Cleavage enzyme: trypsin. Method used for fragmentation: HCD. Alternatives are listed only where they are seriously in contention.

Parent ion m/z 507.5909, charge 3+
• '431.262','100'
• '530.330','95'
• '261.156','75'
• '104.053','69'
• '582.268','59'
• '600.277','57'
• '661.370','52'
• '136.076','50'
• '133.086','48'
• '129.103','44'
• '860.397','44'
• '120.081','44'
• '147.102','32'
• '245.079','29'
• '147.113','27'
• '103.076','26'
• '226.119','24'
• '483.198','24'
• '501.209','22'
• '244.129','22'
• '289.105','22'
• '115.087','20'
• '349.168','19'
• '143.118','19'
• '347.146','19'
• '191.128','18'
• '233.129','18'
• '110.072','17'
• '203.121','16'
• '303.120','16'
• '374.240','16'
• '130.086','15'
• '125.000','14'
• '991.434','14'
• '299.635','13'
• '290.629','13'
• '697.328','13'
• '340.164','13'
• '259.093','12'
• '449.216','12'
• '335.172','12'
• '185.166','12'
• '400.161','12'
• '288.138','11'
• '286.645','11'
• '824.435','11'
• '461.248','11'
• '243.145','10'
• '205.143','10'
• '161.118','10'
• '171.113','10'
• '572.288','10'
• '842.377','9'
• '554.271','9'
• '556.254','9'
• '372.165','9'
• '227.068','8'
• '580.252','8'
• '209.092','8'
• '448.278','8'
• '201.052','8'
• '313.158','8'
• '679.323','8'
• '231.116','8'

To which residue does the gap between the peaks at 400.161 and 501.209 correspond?
They sit 101.048 apart, and that matches threonine (T) (residue mass 101.048).

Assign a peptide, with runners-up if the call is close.
#1 N(+0.98)FHTVPYMVGINK | almost certain, 99%

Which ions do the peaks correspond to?
431.26 (y4), 530.33 (y5), 261.16 (y2), 104.05 (imm(M)), 582.27 (b5-H2O), 600.28 (b5), 661.37 (y6), 136.08 (imm(Y)), 129.10 (y1-H2O), 860.40 (b7), 120.08 (imm(F)), 147.11 (y1), 483.20 (b4-H2O), 501.21 (b4), 244.13 (y2-NH3), 349.17 (b6++), 143.12 (int GI-CO), 110.07 (imm(H)), 203.12 (int MV-CO), 374.24 (y3), 130.09 (y1-NH3), 991.43 (b8), 697.33 (b6), 340.16 (b6-H2O++), 400.16 (b3), 288.14 (int MVG), 824.44 (y7), 461.25 (y8++), 243.15 (y2-H2O), 171.11 (int GI), 842.38 (b7-H2O), 372.17 (a3), 679.32 (b6-H2O), 231.12 (int MV)

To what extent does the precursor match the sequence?
Calculated m/z: 507.5904; error: +1.0 ppm.